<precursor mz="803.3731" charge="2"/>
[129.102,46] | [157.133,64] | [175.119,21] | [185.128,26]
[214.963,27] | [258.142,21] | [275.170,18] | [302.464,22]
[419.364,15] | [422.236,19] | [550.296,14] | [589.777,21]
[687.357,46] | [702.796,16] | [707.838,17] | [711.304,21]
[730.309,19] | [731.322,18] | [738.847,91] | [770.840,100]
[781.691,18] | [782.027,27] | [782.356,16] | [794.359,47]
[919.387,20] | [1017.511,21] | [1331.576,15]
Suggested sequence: ALEDC[Carbamidomethyl]SKDHQFQK
Estimated confidence: 99%
Precursor error: +3.9 ppm
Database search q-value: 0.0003
Order not fixed by the main ion series: A1-L2, E3-C5, S6-D8
Labelled peaks: 129.102 y1-H2O; 157.133 a2; 185.128 b2; 258.142 y2-NH3; 275.170 y2; 422.236 y3; 550.296 y4; 687.357 y5; 702.796 y11-NH3^2+; 711.304 y11^2+; 730.309 b12^2+; 794.359 precursor-H2O^2+; 919.387 b8; 1017.511 y8; 1331.576 b11

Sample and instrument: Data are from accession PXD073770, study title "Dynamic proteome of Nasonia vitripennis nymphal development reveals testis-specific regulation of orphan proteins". The material is from Nasonia vitripennis. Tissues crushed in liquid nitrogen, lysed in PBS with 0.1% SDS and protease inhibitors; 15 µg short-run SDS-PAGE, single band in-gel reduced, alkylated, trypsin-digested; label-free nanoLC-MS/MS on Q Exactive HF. Protease: trypsin. Source instrument: Q Exactive HF.